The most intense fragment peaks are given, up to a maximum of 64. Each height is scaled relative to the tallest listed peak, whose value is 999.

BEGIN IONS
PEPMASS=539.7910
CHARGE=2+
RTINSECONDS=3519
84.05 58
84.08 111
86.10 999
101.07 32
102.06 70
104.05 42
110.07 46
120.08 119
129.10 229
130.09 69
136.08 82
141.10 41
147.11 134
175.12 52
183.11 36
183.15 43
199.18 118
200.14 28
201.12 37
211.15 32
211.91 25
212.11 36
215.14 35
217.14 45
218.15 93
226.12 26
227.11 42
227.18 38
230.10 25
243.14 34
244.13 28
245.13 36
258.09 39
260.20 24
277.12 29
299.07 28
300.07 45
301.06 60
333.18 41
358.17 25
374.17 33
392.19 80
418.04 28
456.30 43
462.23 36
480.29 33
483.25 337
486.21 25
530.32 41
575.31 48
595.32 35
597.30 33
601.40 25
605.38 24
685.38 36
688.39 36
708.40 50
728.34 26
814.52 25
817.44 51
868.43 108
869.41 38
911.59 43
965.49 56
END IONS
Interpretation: LPC(cam)LDGYLK - 0.99
Error: +13.5 ppm
Intensity explained: 55%
Cleavages seen: 7 of 8
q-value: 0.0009
Protein: DNA-dependent protein kinase catalytic subunit (PRKDC, P78527)
Organism: Homo sapiens
Cleavage: one end was not made by the enzyme
Stretches of unproven order: G6-Y7
Fragment assignments: 147.11 is y1, 260.20 is y2, 480.29 is y4, 595.32 is y5, 708.40 is y6, 868.43 is y7, 965.49 is y8, 483.25 is y8^2, 211.15 is b2, 129.10 is y1-H2O, 130.09 is y1-NH3, 183.15 is a2, 230.10 is int PC(cam)-CO, 258.09 is int PC(cam), 486.21 is int PC(cam)LD, 84.08 is imm(K-NH3), 86.10 is imm(L/I), 136.08 is imm(Y)

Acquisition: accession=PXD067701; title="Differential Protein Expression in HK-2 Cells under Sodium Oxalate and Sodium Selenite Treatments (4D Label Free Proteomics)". In terms of species, the sample is from Homo sapiens. Experimental condition: strain: HK-2; material: cells. The proteins were cleaved with trypsin. Instrument used: Q Exactive. Fragmentation used: HCD.